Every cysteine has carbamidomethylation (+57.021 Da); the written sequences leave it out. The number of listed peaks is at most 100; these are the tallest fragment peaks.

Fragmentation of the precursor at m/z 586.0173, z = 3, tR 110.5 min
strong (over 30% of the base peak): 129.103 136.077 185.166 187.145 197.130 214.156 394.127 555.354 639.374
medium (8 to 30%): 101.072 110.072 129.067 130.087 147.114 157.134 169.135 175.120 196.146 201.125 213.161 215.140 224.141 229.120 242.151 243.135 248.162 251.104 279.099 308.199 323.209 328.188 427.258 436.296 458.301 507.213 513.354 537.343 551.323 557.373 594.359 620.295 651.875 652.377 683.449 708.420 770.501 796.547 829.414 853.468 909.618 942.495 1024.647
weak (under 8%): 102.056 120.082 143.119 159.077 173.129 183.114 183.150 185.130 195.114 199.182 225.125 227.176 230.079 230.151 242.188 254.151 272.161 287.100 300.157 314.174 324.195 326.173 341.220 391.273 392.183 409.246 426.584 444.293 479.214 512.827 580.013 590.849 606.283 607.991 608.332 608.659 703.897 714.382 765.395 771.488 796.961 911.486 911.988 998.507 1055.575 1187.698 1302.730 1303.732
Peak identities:
* 147.114 = y1 +K
* 248.162 = y2 +T
* 458.301 = y4 +PI
* 555.354 = y5 +P
* 683.449 = y6 +K
* 909.618 = y8 +II
* 1024.647 = y9 +D
* 512.827 = y9^2+
* 594.359 = y10^2+ +Y
* 1302.730 = y11 +D
* 651.875 = y11^2+
* 708.420 = y12^2+ +I
* 242.151 = b2 +QI
* 341.220 = b3 +V
* 129.103 = y1-H2O
* 130.087 = y1-NH3
* 230.151 = y2-H2O
* 537.343 = y5-H2O
* 224.141 = b2-H2O
* 225.125 = b2-NH3
* 323.209 = b3-H2O
* 324.195 = b3-NH3
* 436.296 = b4-H2O
* 551.323 = b5-H2O
* 714.382 = b6-H2O
* 829.414 = b7-H2O
* 942.495 = b8-H2O
* 1055.575 = b9-H2O
* 796.961 = b14-NH3^2+
* 101.072 = a1
* 214.156 = a2
* 580.013 = precursor-H2O^3+
* 308.199 = internal-PPI
* 328.188 = internal-VID
* 392.183 = internal-IDY
* 394.127 = internal-DYD
* 409.246 = internal-PPIT
* 507.213 = internal-IDYD
* 136.077 = Y immonium
* 652.377 = y11^2+ isotope
* 1303.732 = y11 isotope
Rank 1: QIVIDYDIIKPPITK
Posterior probability: 0.99
Calculated mass: 1755.0182 Da
Error: +6.7 ppm
Matched intensity: 51%
Source protein: DUF2470 domain-containing protein (CAALFM_CR05860WA, Q59PT7)
Protein positions: 49-63

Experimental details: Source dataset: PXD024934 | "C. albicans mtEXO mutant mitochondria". Sample source (organism): Candida albicans. Sample conditions: material: isolated mitochondria; extract: FASP trypsin digest. Digestion protease: trypsin. Mass spectrometer LTQ Orbitrap Elite, fragmentation HCD.